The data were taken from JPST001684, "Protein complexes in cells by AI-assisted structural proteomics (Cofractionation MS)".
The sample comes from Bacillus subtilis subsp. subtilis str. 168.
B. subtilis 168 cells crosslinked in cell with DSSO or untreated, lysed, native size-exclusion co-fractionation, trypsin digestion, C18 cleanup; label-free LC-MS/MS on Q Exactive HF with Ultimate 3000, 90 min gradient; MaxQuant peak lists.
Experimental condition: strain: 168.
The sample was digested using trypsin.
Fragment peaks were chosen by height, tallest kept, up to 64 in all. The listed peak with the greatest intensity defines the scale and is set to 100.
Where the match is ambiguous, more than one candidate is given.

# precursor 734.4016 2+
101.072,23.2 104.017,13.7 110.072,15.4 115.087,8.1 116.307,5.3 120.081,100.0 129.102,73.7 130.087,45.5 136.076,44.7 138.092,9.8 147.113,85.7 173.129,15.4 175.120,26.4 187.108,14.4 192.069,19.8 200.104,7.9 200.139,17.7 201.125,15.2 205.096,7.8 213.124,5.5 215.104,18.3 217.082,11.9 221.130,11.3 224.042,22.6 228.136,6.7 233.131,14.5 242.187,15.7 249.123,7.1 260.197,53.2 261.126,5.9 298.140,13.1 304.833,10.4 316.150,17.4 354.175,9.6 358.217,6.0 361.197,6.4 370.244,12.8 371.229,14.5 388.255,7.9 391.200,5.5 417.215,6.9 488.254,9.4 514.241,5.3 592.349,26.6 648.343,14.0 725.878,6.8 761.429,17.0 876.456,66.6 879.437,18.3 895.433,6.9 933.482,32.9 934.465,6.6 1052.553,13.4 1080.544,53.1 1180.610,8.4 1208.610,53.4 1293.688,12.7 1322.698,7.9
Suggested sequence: RYLSQIDGFQLK
Estimated confidence: confident
Also possible: none
Modified residues: none
Calculated monoisotopic mass: 1466.7882 Da
Precursor error: +0.3 ppm
Intensity explained: 69%
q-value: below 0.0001
Taxon: Bacillus subtilis
Measured neutral mass: 1466.789 Da
Fragment annotation: 147.113 y1, 260.197 y2, 388.255 y3, 592.349 y5, 648.343 b5, 761.429 b6, 876.456 b7, 933.482 b8, 1080.544 b9, 1208.610 b10, 129.102 y1-H2O, 130.087 y1-NH3, 242.187 y2-H2O, 370.244 y3-H2O, 371.229 y3-NH3, 1293.688 y11-H2O, 1052.553 a9, 1180.610 a10, 725.878 prec-NH3 2+, 173.129 internal LS-CO, 201.125 internal LS, 205.096 internal GF, 101.072 Q immonium, 120.081 F immonium, 136.076 Y immonium